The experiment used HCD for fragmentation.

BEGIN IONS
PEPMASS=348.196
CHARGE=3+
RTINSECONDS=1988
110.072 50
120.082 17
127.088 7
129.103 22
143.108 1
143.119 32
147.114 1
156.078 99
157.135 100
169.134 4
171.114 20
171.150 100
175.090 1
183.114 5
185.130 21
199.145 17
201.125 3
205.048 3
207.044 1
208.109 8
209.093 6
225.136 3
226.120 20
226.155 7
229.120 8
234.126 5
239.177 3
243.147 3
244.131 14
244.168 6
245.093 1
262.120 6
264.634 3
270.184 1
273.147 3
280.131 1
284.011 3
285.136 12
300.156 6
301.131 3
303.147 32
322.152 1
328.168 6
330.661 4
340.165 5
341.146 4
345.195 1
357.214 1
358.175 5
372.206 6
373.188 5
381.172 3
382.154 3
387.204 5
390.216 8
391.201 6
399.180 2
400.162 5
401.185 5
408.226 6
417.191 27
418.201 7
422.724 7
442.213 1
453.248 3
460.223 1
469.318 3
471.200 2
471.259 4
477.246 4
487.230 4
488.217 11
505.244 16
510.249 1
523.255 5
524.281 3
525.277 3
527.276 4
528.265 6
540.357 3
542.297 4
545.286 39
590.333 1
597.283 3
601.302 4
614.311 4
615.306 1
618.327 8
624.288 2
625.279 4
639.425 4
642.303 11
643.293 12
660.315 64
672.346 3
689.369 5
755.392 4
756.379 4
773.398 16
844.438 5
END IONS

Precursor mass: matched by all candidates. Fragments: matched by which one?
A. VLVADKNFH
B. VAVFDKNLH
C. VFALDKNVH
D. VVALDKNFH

The peptide is VVALDKNFH (D).

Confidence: 99%
Annotation:
  156.078 y1+
  303.147 y2+
  417.191 y3+
  545.286 y4+
  273.147 y4++
  660.315 y5+
  330.661 y5++
  773.398 y6+
  387.204 y6++
  844.438 y7+
  422.724 y7++
  199.145 b2+
  270.184 b3+
  285.136 y2-H2O+
  399.180 y3-H2O+
  400.162 y3-NH3+
  527.276 y4-H2O+
  528.265 y4-NH3+
  264.634 y4-NH3++
  642.303 y5-H2O+
  643.293 y5-NH3+
  755.392 y6-H2O+
  756.379 y6-NH3+
  171.150 a2+
  143.119 internal VA-CO
  157.135 internal AL-CO
  171.114 internal VA
  185.130 internal AL
  201.125 internal LD-CO
  229.120 internal LD
  234.126 internal NF-CO
  243.147 internal KN
  244.131 internal DK
  262.120 internal NF
  300.156 internal ALD
  357.214 internal LDK
  358.175 internal DKN
  390.216 internal KNF
  471.259 internal LDKN
  505.244 internal DKNF
  110.072 immonium H
  120.082 immonium F